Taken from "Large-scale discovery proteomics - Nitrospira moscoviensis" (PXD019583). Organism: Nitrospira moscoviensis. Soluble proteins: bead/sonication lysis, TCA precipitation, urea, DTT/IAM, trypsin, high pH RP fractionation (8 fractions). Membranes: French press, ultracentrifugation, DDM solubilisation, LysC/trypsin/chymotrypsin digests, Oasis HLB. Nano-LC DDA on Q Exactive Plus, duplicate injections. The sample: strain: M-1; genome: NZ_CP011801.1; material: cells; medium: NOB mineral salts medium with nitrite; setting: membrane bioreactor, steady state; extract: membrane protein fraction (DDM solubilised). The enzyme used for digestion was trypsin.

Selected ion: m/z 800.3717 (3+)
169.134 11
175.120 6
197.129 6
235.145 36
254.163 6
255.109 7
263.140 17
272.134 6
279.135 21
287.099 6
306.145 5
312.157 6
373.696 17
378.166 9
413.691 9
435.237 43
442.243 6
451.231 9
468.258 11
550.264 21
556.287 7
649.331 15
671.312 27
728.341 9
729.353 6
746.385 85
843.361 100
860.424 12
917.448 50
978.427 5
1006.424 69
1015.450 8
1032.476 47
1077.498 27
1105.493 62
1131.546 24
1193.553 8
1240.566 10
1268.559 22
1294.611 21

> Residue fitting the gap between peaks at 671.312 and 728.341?
The interval measures 57.029 and matches glycine (G), residue mass 57.021.

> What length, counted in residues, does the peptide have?
Residue count: 21.

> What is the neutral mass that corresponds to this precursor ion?
By the relation M = (m/z − 1.00728) × 3, M is 2398.093 Da.

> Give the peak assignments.
279.135 y2+ +PY, 435.237 y3+ +R, 550.264 y4+ +D, 649.331 y5+ +V, 746.385 y6+ +P, 373.696 y6++, 860.424 y7+ +N, 917.448 y8+ +G, 1032.476 y9+ +D, 1131.546 y10+ +V, 1294.611 y11+ +Y, 272.134 b2+ +DR, 442.243 b4+ +GI, 556.287 b5+ +N, 671.312 b6+ +D, 728.341 b7+ +G, 843.361 b8+ +D, 1006.424 b9+ +Y, 1105.493 b10+ +V, 1268.559 b11+ +Y, 729.353 y6-NH3+, 1015.450 y9-NH3+, 255.109 b2-NH3+, 978.427 a9+, 1077.498 a10+, 1240.566 a11+, 169.134 internal-PV-CO, 197.129 internal-PV, 235.145 internal-YV-CO, 254.163 internal-RP, 263.140 internal-YV, 287.099 internal-NDG, 312.157 internal-PVD, 378.166 internal-DYV, 468.258 internal-PVDR

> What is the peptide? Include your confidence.
#1 DRGINDGDYVYVDGNPVDRPY, probability 99%

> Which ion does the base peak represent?
Ion b8+ is the peak at m/z 843.361: the first 8 residues (DRGINDGD), charge 1+.

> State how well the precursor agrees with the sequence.
+4.5 ppm, based on a calculated m/z of 800.3681.